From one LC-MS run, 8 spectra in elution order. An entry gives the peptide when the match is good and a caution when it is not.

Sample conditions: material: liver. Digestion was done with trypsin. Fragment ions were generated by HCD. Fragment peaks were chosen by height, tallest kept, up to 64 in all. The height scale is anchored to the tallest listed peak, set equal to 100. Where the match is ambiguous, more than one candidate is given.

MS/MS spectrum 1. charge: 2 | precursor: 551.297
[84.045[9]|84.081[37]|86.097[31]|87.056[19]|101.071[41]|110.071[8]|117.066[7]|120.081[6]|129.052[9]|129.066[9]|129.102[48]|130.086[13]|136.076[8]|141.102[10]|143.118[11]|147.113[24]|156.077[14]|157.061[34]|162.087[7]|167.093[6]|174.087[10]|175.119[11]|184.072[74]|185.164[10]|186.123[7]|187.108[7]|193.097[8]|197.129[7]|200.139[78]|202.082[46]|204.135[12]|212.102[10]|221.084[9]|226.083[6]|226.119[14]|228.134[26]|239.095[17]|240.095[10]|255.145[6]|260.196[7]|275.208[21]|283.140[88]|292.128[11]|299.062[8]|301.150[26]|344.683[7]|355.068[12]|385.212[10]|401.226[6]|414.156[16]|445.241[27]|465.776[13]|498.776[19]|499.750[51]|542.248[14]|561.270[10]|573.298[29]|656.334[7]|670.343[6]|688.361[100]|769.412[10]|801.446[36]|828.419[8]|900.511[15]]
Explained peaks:
y1 +K 147.113
y2 +K 275.208
y6 688.361
y6++ 344.683
y7 +L 801.446
y7++ 401.226
y8 +V 900.511
b2 +(cam)-GS 202.082
b3 +V 301.150
y1-H2O 129.102
y1-NH3 130.086
y5-H2O 573.298
b2-H2O 184.072
b3-H2O 283.140
a1 87.056
a2 174.087
SV internal 187.108
PN internal 212.102
imm. K-NH3 84.081
imm. L/I 86.097
Candidates, best first: {"(cam)-GSVLPNSDKK": "70%", "something unlisted": "30%"}
Observed mass: 1100.579 Da

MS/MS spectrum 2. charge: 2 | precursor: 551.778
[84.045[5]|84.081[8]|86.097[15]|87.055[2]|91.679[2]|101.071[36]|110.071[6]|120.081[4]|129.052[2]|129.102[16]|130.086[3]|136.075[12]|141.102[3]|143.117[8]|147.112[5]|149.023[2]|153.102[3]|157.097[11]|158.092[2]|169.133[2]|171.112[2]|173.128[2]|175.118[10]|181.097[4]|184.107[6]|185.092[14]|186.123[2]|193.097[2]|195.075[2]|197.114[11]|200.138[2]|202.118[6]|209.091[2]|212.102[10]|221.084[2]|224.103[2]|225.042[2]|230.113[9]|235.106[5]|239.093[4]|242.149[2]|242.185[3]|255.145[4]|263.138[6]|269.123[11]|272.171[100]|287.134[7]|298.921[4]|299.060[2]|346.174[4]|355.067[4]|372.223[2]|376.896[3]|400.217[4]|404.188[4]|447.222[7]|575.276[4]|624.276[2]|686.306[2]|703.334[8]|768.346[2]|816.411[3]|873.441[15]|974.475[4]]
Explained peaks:
y1 +R 175.118
y2 +P 272.171
y5 +TSD 575.276
y6 +Q 703.334
y7 +L 816.411
y8 +G 873.441
y9 +T 974.475
b2 +(cam)-AT 230.113
b3 +G 287.134
b4 +L 400.217
y1-NH3 158.092
y2-NH3 255.145
y6-NH3 686.306
b2-H2O 212.102
b3-H2O 269.123
a1 101.071
a2 202.118
a4 372.223
GL-CO internal 143.117
GL internal 171.112
LQ internal 242.149
imm. Q-NH3 84.045
imm. L/I 86.097
Candidates, best first: {"(cam)-ATGLQTSDPR": "90%"}
Modified residues: carbamidomethylation on the N-terminus | Molecular formula: C44H75N15O18 | Observed mass: 1101.541 Da | Order not shown by the fragments: T6-D8

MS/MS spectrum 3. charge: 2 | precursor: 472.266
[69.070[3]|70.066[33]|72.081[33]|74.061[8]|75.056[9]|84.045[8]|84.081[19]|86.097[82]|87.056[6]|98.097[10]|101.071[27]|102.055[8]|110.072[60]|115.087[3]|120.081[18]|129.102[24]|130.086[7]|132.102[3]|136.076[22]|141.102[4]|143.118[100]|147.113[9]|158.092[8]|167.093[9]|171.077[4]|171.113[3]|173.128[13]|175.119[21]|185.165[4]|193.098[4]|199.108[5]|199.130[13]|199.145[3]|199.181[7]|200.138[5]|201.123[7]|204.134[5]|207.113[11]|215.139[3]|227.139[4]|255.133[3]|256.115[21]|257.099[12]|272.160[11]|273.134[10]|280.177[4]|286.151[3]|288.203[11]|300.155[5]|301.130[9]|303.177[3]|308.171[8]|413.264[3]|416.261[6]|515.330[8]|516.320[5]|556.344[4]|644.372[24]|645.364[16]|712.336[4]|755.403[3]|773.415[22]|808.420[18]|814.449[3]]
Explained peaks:
y1 +R 175.119
y2 +Q 303.177
y3 +I 416.261
y4 +V 515.330
y5 +E 644.372
y6 +E 773.415
b1 +(cam)-I 171.113
b2 +E 300.155
y1-NH3 158.092
y2-NH3 286.151
y6-H2O 755.403
a1 143.118
a2 272.160
imm. V 72.081
imm. E-H2O 84.045
imm. L/I 86.097
imm. Q 101.071
imm. E 102.055
Candidates, best first: {"(cam)-IEEVIQR": "85%", "something unlisted": "15%"}
Modified residues: carbamidomethylation on the N-terminus | Molecular formula: C40H70N12O14 | Observed mass: 942.517 Da | Order not shown by the fragments: none

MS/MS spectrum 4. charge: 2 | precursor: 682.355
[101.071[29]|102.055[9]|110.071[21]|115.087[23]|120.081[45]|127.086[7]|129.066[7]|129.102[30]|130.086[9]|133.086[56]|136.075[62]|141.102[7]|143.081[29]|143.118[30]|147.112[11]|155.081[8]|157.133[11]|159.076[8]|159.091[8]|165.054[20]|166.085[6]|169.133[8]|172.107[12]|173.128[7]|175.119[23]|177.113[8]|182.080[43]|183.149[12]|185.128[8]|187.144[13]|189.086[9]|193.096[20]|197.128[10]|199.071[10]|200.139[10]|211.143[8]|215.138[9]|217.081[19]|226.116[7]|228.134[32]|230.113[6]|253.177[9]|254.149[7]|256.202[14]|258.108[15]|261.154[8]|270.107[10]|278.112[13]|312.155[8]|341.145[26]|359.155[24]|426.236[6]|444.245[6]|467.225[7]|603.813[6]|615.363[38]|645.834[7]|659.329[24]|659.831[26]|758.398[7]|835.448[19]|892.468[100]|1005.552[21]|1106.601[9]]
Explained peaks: -
Candidates, best first: no peptide assigned
Observed mass: 1362.695 Da

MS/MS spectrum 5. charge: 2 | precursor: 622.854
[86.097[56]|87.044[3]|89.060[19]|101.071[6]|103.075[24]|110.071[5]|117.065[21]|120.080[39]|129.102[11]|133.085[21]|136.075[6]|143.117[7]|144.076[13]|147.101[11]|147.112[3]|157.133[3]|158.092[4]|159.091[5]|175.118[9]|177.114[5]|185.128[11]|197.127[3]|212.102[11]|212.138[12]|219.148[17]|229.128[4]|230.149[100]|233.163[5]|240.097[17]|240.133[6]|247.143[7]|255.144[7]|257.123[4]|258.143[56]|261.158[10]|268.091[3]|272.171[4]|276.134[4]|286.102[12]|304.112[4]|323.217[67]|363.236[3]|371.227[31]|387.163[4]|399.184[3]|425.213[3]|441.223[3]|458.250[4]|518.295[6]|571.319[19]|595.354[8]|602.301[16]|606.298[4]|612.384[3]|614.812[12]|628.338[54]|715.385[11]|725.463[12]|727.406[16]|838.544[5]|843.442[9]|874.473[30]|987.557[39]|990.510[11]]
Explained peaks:
y1 +R 175.118
y2 +P 272.171
y6 628.338
y7 +V 727.406
y8 +F 874.473
y9 +L 987.557
b2 +(cam)-SI 258.143
b3 +L 371.227
b4 +F 518.295
y1-NH3 158.092
y2-NH3 255.144
b2-H2O 240.133
a1 117.065
a2 230.149
VP internal 197.127
FV-CO internal 219.148
LF-CO internal 233.163
FV internal 247.143
LF internal 261.158
imm. L/I 86.097
imm. F 120.080
Candidates, best first: {"(cam)-SILFVPTSAPR": "65%", "something unlisted": "35%"}
Observed mass: 1243.693 Da

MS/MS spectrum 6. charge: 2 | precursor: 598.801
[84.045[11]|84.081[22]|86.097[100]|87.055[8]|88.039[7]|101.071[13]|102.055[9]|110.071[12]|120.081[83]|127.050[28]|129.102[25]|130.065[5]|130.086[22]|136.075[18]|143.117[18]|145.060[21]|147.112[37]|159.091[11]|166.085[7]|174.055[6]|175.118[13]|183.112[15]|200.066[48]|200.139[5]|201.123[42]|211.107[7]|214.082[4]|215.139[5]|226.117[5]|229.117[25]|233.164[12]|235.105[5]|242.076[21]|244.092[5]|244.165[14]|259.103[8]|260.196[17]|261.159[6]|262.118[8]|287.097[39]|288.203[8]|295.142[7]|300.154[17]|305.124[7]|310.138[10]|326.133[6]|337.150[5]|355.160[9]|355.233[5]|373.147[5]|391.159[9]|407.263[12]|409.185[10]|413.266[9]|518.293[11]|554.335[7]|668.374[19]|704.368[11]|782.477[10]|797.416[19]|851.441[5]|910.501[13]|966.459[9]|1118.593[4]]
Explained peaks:
y1 +K 147.112
y2 +I 260.196
y3 +F 407.263
y4 +F 554.335
y5 +N 668.374
y6 +E 797.416
y7 +L 910.501
b2 +(cam)-DN 287.097
y1-H2O 129.102
y1-NH3 130.086
a1 145.060
a2 259.103
ENF-H2O internal 373.147
ENF internal 391.159
NFF internal 409.185
imm. E-H2O 84.045
imm. K-NH3 84.081
imm. L/I 86.097
imm. N 87.055
imm. D 88.039
imm. E 102.055
imm. F 120.081
Candidates, best first: {"(cam)-DNLENFFIK": "70%", "something unlisted": "30%"}
Observed mass: 1195.587 Da

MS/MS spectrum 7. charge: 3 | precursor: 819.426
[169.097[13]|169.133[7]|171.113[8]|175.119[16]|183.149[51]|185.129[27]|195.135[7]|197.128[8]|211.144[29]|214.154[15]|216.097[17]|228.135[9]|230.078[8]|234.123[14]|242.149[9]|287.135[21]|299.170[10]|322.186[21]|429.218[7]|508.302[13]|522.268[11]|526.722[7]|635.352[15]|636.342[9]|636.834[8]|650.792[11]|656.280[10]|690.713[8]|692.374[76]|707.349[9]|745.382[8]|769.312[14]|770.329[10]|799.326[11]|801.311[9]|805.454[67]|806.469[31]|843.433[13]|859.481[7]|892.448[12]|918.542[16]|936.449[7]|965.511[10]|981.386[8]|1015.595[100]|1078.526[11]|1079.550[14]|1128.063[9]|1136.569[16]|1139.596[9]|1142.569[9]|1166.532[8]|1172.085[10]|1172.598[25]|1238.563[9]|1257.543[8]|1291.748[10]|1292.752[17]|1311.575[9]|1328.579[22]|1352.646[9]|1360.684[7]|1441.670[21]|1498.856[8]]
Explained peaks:
y1 +R 175.119
y2 +F 322.186
y4 +AE 522.268
y5 +L 635.352
y6 +G 692.374
y7 +L 805.454
y8 +I 918.542
y9 +P 1015.595
y9++ 508.302
y11 +YL 1291.748
y18++ 1079.550
y19++ +N 1136.569
y20++ +A 1172.085
b2 +IA 185.129
b3 +N 299.170
b11 1328.579
b12 +L 1441.670
y19-NH3++ 1128.063
b11-NH3 1311.575
b11-NH3++ 656.280
LG internal 171.113
LP-CO internal 183.149
LP internal 211.144
LN internal 228.135
ND internal 230.078
GLA internal 242.149
Candidates, best first: {"IANDNSLNH(cam)EYLPILGLAEFR": "55%", "IANDNSLNHE(cam)YLPILGLAEFR": "5%", "IAND(cam)NSLNHEYLPILGLAEFR": "5%", "something unlisted": "35%"}
The fragments leave the site open.
Observed mass: 2455.256 Da

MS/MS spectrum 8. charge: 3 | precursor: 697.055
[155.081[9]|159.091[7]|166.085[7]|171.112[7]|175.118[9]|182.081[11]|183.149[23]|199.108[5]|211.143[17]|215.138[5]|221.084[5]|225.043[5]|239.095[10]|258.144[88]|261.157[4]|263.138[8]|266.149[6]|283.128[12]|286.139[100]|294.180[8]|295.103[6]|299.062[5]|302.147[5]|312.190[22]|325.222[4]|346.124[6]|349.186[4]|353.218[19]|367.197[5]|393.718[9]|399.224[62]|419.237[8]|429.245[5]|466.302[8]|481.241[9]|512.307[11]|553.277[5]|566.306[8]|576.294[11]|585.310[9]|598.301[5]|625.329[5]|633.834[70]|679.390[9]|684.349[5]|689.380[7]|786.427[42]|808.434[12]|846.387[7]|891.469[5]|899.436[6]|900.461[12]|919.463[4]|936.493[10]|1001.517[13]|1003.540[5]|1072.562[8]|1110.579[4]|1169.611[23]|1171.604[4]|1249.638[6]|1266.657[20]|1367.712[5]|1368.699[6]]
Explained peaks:
y1 +R 175.118
y4 +LQC(cam) 576.294
y5 +L 689.380
y6 +P 786.427
y6++ 393.718
y7 +N 900.461
y8 +T 1001.517
y9 +A 1072.562
y10 +P 1169.611
y10++ 585.310
y11 +P 1266.657
y11++ 633.834
y12 +T 1367.712
y12++ 684.349
b2 +(cam)-DL 286.139
b3 +L 399.224
b4 +L 512.307
y11-NH3 1249.638
y11-NH3++ 625.329
a2 258.144
TP-CO internal 171.112
LP-CO internal 183.149
TP internal 199.108
LP internal 211.143
IT internal 215.138
PPA internal 266.149
PIT-H2O internal 294.180
PIT internal 312.190
TPPA internal 367.197
PPATN internal 481.241
Candidates, best first: {"(cam)-DLLLPITPPATNPLLQC(cam)R": "70%", "something unlisted": "30%"}
Observed mass: 2088.143 Da